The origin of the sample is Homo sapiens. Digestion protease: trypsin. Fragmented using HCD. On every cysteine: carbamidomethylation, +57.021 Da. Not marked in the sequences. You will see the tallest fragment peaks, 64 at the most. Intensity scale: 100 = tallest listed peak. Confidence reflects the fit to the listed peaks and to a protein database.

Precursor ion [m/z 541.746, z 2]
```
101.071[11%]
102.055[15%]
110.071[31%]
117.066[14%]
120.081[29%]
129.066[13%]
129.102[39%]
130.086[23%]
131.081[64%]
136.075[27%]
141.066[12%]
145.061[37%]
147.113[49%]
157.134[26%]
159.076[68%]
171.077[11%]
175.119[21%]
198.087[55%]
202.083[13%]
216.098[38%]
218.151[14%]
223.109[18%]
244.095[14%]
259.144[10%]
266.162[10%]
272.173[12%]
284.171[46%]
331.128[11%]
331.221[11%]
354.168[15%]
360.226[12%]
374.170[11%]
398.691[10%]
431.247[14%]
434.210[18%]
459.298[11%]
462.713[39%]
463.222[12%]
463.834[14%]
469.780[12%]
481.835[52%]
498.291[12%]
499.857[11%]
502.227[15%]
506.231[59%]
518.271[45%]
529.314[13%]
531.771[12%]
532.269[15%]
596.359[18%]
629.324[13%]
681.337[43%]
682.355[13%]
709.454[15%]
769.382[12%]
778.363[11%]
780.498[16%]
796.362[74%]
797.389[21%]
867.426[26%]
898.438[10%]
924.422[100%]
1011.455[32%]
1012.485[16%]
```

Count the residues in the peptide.
Residues: 10.

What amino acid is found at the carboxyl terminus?
Lysine, symbol K.

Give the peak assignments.
101.071 (int GA-CO) | 110.071 (imm. H) | 117.066 (int SG-CO) | 120.081 (imm. F) | 129.066 (int GA) | 129.102 (y(1)-H2O) | 130.086 (y(1)-NH3) | 131.081 (a(2)) | 136.075 (imm. Y) | 141.066 (b(2)-H2O) | 145.061 (int SG) | 147.113 (y(1)) | 159.076 (b(2)) | 198.087 (b(3)-H2O) | 216.098 (b(3)) | 244.095 (int GAN(deam)) | 266.162 (y(2)-H2O) | 284.171 (y(2)) | 462.713 (y(8)(2+)) | 506.231 (y(9)(2+)) | 518.271 (y(4)) | 681.337 (y(5)) | 796.362 (y(6)) | 924.422 (y(8)) | 1011.455 (y(9))

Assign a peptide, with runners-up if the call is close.
ASGAN(deam)YSFHK - 99%

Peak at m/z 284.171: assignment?
m/z 284.171 is labelled y(2), which refers to the last 2 residues (HK), charge 1+.

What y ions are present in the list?
y1, y2, y4, y5, y6, y8 and y9.